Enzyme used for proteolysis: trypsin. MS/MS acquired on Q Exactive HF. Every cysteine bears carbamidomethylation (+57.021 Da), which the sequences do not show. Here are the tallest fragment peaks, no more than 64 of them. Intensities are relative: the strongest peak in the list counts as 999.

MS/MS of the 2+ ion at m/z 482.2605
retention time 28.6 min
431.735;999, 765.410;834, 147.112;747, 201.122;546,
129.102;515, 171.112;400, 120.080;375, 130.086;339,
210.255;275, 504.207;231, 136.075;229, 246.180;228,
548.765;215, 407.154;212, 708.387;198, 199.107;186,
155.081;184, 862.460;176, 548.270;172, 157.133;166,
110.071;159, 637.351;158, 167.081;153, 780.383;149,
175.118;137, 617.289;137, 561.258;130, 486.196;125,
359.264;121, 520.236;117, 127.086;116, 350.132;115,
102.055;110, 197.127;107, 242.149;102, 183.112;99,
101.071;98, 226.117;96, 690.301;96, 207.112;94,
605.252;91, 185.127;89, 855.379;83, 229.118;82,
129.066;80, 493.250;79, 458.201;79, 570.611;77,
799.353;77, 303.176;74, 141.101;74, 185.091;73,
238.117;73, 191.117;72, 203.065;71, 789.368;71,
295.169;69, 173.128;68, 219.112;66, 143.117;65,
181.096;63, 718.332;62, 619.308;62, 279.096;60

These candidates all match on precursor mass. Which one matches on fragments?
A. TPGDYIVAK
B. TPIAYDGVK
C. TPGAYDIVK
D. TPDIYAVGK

Select C (TPGAYDIVK). Matched b and y ions by option: 6 for A, 7 for B, 11 for C and 5 for D.

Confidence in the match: 0.99
Peaks accounted for:
ion	m/z
int(GA-28)	101.071
int(PG-28)	127.086
int(GA)	129.066
y1-18	129.102
y1-17	130.086
immonium Y	136.075
y1	147.112
int(PG)	155.081
a2	171.112
b2-18	181.096
b2	199.107
int(DI-28)	201.122
int(PGA)	226.117
int(DI)	229.118
b3-18	238.117
y2	246.180
int(YD)	279.096
int(AYD)	350.132
y3	359.264
int(GAYD)	407.154
y8(2+)	431.735
int(PGAYD)	504.207
b6	605.252
int(PGAYDI)	617.289
y5	637.351
y6	708.387
b7	718.332
y7	765.410
y8	862.460